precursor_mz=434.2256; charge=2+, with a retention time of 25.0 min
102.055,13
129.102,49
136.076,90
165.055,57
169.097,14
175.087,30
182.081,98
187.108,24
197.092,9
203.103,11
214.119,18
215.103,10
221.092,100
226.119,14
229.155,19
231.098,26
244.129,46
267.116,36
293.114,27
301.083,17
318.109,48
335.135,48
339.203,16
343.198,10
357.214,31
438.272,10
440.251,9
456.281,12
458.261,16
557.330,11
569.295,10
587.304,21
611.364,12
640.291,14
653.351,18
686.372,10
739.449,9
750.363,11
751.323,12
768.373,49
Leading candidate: VDKITEY (very strong)
Matched intensity: 41%; Backbone bonds with an ion: 6 of 6; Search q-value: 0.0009; Specificity: one end was not made by the enzyme; Order not fixed by the main ion series: none
Peak annotations:
m/z 182.081: y1
m/z 653.351: y5
m/z 768.373: y6
m/z 215.103: b2
m/z 343.198: b3
m/z 456.281: b4
m/z 557.330: b5
m/z 686.372: b6
m/z 293.114: y2-H2O
m/z 750.363: y6-H2O
m/z 197.092: b2-H2O
m/z 438.272: b4-H2O
m/z 187.108: a2
m/z 357.214: int DKI
m/z 458.261: int DKIT
m/z 102.055: E immonium
m/z 136.076: Y immonium

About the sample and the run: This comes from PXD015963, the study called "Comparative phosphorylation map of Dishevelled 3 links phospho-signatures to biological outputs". The sample was obtained from Homo sapiens. The sample: strain: HEK293T; material: cells, anti-FLAG immunoprecipitate (DVL3 gel band); genotype: FLAG-DVL3 overexpression; treatment: CK1ε co-expression; extract: unenriched digest. Cleaved with trypsin. Peptides were fragmented with HCD and the spectra were recorded on LTQ Orbitrap Elite.